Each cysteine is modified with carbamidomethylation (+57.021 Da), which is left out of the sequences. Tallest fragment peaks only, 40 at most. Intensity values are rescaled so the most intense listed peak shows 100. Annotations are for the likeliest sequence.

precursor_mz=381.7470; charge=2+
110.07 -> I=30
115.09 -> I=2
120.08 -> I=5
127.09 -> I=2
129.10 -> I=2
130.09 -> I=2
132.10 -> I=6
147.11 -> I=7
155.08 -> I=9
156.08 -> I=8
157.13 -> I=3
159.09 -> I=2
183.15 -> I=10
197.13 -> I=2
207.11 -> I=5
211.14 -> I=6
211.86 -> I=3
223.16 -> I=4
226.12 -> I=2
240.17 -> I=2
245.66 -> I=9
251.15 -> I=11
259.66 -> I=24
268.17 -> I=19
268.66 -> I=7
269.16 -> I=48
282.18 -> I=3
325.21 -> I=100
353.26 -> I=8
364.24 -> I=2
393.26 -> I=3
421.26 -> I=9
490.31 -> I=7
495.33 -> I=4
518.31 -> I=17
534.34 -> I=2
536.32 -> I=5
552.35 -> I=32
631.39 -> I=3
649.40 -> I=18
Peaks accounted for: {"110.07": "imm(H)", "127.09": "PG-CO internal", "132.10": "y1", "155.08": "PG internal", "183.15": "a2", "211.14": "b2", "240.17": "a3", "251.15": "y2-H2O", "268.17": "b3", "269.16": "y2", "325.21": "y6(2+)", "364.24": "y3-H2O", "421.26": "GIIH internal", "495.33": "y4", "518.31": "PGIIH internal", "552.35": "y5", "631.39": "b6", "649.40": "y6"}
Best hit: LPGIIHI - 98%
Chemical formula: C37H63N9O8; Precursor mass error: -0.7 ppm; Intensity explained: 74%; Cleavages seen: 5 of 6; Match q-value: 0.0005; Protein's organism: Saccharomyces cerevisiae; Precursor neutral mass: 761.479 Da; Peptide ends: one end was not made by the enzyme

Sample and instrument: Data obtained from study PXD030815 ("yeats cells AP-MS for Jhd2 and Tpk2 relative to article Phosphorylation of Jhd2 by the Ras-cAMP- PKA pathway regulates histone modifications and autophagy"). organism=Saccharomyces cerevisiae. Recorded for this sample: material: affinity-purified protein complexes from cell lysate; medium: YPD rich medium; time: grown to OD600 1.0; extract: anti-FLAG or IgG bead affinity purification, on-bead trypsin digest. The digestion used trypsin. The instrument in this experiment was Q Exactive HF; ions were fragmented by HCD.